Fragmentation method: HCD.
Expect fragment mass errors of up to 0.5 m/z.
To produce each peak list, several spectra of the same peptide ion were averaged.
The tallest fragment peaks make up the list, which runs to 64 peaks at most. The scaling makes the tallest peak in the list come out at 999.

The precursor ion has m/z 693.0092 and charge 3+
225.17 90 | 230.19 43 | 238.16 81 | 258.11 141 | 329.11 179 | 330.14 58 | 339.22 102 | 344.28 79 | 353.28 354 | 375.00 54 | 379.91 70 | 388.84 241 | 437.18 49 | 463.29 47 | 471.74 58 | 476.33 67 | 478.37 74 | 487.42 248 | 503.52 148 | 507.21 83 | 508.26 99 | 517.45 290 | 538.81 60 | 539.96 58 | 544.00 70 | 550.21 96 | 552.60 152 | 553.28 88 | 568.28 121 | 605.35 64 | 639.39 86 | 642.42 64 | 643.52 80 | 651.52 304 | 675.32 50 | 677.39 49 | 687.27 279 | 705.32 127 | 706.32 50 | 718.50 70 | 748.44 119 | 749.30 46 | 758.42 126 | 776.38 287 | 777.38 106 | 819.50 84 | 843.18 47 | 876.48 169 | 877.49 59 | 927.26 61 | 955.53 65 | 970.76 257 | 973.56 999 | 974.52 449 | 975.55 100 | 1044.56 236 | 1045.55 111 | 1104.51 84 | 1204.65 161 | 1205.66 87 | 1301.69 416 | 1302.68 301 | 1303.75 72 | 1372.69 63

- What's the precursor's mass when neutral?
  The neutral mass is 2076.006 Da, from (m/z − 1.00728) × 3.

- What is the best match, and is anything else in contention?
  HSELTHAPC[Carbamidomethyl]APGTLETLSR (99%)

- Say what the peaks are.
  225.17 b2 | 353.28 b6++ | 388.84 b7++ | 437.18 b8++ | 476.33 y4 | 478.37 y9-H2O++ | 487.42 y9++ | 508.26 b9-H2O++ | 517.45 b9++ | 550.21 b5-H2O | 552.60 b10++ | 568.28 b5 | 605.35 y5 | 642.42 y12-H2O++ | 651.52 y12++ | 705.32 b6 | 706.32 b6 M+1 | 718.50 y6 | 758.42 b7-H2O | 776.38 b7 | 777.38 b7 M+1 | 819.50 y7 | 876.48 y8 | 877.49 y8 M+1 | 927.26 y17++ | 955.53 y9-H2O | 970.76 y18++ | 973.56 y9 | 974.52 y9 M+1 | 1044.56 y10 | 1045.55 y10 M+1 | 1104.51 b10 | 1204.65 y11 | 1205.66 y11 M+1 | 1301.69 y12 | 1302.68 y12 M+1 | 1372.69 y13